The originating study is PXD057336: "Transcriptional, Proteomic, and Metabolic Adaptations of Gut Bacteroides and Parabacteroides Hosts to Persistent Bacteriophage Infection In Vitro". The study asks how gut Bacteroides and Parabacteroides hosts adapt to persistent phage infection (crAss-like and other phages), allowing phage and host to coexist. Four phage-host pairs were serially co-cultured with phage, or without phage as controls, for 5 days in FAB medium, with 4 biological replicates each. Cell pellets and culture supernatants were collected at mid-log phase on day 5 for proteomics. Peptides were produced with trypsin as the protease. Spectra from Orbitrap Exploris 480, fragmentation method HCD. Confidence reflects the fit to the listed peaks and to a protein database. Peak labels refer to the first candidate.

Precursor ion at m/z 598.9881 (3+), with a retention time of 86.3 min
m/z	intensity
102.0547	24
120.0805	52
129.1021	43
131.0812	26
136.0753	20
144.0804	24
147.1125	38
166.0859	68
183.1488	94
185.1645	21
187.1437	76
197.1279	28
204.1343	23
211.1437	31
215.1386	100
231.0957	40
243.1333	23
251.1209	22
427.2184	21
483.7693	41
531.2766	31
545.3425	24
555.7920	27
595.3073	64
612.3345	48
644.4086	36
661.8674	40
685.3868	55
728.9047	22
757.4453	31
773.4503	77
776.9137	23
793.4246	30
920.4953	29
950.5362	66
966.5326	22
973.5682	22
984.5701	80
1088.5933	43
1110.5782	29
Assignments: 215.1386 a(2), 612.3345 y(11)++, 129.1021 y(1)-H2O, 661.8674 y(12)++, 147.1125 y(1), 1110.5782 y(10), 555.7920 y(10)++, 102.0547 a(1), 776.9137 y(14)++, 243.1333 b(2)
Peptide call: EITEVIDEAHAIVLDK
Confidence: 90%
Could also be: none
Modified residues: none
Molecular formula: C79H131N19O28
Theoretical neutral mass: 1793.9411 Da
Mass error: +0.8 ppm
Observed mass: 1793.942 Da
Order taken from the database: E1-I2, T3-E4, D7-D15